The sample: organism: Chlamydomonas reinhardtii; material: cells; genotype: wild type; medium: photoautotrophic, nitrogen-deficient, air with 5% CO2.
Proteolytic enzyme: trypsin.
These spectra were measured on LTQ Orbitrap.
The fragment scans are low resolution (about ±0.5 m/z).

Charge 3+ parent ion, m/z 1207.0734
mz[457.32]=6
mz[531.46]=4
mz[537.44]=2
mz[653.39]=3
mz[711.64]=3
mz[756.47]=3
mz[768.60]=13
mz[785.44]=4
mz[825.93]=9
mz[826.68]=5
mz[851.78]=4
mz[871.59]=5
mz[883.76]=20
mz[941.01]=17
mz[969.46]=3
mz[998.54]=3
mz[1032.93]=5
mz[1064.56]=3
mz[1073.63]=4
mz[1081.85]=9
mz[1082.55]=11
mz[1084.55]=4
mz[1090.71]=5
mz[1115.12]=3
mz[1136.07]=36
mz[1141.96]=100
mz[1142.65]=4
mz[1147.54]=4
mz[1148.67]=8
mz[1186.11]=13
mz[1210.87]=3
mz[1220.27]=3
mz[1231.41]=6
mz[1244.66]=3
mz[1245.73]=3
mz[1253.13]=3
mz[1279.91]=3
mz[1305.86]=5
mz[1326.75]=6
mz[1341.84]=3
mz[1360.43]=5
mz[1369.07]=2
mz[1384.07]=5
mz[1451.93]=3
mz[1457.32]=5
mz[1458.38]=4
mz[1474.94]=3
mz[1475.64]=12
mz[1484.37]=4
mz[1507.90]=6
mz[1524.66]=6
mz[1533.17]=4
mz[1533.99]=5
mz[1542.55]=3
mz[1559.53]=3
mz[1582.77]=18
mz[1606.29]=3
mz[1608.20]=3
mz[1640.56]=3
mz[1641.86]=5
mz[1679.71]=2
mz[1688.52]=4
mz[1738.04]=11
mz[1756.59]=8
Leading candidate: AAAKDDS(+79.97)DDDEEDS(+79.97)DDDDDDEDM(+15.99)EEAKPAAAK [0.99]
Molecular formula: C132H201N35O78P2S
Error: -1.4 ppm
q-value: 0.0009
Precursor neutral mass: 3618.198 Da
Assigned peaks: 1136.07 -> y29+++ | 883.76 -> y16++ | 941.01 -> y17++ | 768.60 -> y14++ or y8-NH3 | 1475.64 -> y26-H3PO4++ | 825.93 -> y15++ | 1081.85 -> y19++ | 1148.67 -> b20-H2O++ | 1756.59 -> b16-H3PO4 | 1524.66 -> y26++ | 1032.93 -> y19-H3PO4++ | 1090.71 -> y20-H3PO4++ | 785.44 -> y8 | 1084.55 -> b10 | 531.46 -> y10++ | 653.39 -> y12++ | 756.47 -> b8-H3PO4 | 998.54 -> y18++ | 969.46 -> b9 | 1279.91 -> b22++ | 1369.07 -> b24-H3PO4++